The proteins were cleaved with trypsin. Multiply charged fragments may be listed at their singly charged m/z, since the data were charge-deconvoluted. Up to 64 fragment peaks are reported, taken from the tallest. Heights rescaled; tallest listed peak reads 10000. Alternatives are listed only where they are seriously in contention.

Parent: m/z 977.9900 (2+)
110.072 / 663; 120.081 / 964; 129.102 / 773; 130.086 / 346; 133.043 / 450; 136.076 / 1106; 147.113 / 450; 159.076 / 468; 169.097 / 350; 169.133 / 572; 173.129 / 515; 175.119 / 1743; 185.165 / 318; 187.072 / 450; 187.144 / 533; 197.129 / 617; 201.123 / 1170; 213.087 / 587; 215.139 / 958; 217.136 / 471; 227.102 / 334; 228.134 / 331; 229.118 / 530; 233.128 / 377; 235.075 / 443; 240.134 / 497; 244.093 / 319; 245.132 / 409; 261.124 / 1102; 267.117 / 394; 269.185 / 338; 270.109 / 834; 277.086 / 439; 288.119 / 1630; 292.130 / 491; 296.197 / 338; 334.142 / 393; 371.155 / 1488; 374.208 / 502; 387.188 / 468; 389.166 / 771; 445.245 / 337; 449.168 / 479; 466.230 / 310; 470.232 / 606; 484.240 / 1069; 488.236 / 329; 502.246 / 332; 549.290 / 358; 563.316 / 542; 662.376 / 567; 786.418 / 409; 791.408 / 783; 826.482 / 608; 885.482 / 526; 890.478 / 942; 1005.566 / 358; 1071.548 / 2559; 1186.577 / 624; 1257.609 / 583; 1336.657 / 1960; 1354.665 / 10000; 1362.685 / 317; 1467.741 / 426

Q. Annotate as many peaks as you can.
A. y1 +R = 175.12 | y6 = 786.42 | y7 +V = 885.48 | y9 +GE = 1071.55 | y10 +D = 1186.58 | y11 +A = 1257.61 | y12 +P = 1354.67 | y13 +I = 1467.74 | b2 +VT = 201.12 | b4 +GE = 387.19 | b5 +T = 488.24 | y12-H2O = 1336.66 | b3-H2O = 240.13 | a2 = 173.13 | internal-TG = 159.08 | internal-PA = 169.10 | internal-GE = 187.07 | internal-TI-CO = 187.14 | internal-TI-H2O = 197.13 | internal-TI = 215.14 | internal-EV = 229.12 | internal-ADG = 244.09 | internal-TGE-H2O = 270.11 | internal-TGE = 288.12 | internal-TGET = 389.17 | imm(F) = 120.08 | imm(Y) = 136.08

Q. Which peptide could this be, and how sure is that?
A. VTGETIPADGEVFSYTLR (high)